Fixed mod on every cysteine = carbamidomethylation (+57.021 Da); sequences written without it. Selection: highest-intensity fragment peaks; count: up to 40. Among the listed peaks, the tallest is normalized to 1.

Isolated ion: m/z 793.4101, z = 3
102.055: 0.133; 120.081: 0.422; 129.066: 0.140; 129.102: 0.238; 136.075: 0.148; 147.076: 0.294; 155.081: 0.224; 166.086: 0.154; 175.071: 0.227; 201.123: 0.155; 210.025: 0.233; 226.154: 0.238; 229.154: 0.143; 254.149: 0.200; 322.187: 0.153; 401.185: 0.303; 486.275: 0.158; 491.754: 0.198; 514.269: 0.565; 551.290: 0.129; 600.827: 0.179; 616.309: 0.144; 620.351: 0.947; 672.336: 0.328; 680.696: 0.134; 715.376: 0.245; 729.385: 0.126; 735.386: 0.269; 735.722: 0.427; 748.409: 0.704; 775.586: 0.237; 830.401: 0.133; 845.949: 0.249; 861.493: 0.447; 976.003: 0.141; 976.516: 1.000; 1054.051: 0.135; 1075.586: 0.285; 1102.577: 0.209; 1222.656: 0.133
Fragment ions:
166.086: y1 +F
322.187: y2 +R
620.351: y5 +GQL
748.409: y6 +Q
861.493: y7 +L
976.516: y8 +D
1075.586: y9 +V
1222.656: y10 +F
845.949: y14²⁺
976.003: y16²⁺ +M[Oxidation]L
1054.051: y18²⁺ +GV
1102.577: y19²⁺ +P
735.386: y19³⁺
175.071: b2 +SS
147.076: a2
155.081: internal-PG
226.154: internal-PK
254.149: internal-PGV
401.185: internal-PGVM[Oxidation]
486.275: internal-M[Oxidation]LPK
514.269: internal-PGVM[Oxidation]L
616.309: internal-PKQDF
715.376: internal-PKQDFV
120.081: immonium F
735.722: y19³⁺ 13C
Match: SSPGVM[Oxidation]LPKQDFVDLQGQLRF
Confidence: 0.99
Mods: oxidation on M6 | Precursor error: -0.6 ppm | Protein match: Carnitine O-acetyltransferase (CRAT, P43155) | Protein's organism: Homo sapiens | Neutral mass: 2377.208 Da

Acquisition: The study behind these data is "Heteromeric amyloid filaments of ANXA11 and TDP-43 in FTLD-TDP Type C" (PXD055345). Taxon: Homo sapiens. The sample: material: prefrontal cortex, sarkosyl-insoluble filament extract; clinical group: FTLD-TDP type C; extract: sarkosyl-insoluble, chymotrypsin digest; fraction: 2. Proteolysis: chymotrypsin. The fragmentation method was HCD, and the measurements were made on Q Exactive Plus.